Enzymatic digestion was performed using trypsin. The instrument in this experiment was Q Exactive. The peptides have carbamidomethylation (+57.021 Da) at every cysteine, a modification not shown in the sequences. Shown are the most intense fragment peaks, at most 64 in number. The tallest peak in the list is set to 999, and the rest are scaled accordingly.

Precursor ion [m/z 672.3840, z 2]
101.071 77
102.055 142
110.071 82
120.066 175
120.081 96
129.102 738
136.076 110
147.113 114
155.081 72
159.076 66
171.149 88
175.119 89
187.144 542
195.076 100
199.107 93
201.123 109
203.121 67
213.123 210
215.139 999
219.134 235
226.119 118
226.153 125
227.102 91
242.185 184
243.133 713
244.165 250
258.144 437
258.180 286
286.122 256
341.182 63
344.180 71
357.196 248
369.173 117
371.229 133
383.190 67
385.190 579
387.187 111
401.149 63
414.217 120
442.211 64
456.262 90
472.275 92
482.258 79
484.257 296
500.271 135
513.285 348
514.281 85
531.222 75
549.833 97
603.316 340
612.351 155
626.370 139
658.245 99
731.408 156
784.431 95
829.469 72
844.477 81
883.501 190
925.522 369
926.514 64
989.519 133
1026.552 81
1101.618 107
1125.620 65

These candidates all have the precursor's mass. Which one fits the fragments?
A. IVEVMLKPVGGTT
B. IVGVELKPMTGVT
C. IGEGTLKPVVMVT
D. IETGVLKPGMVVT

Candidate D.

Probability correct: 0.99
Peak identities: 120.066 -> y1, 219.134 -> y2, 603.316 -> y6, 731.408 -> y7, 1101.618 -> y11, 243.133 -> b2, 344.180 -> b3, 500.271 -> b5, 371.229 -> b7^2+, 1026.552 -> b10, 1125.620 -> b11, 102.055 -> y1-H2O, 201.123 -> y2-H2O, 383.190 -> b4-H2O, 482.258 -> b5-H2O, 215.139 -> a2, 472.275 -> a5, 258.144 -> int TGV, 286.122 -> int PGM, 385.190 -> int PGMV, 387.187 -> int ETGV, 414.217 -> int KPGM, 484.257 -> int PGMVV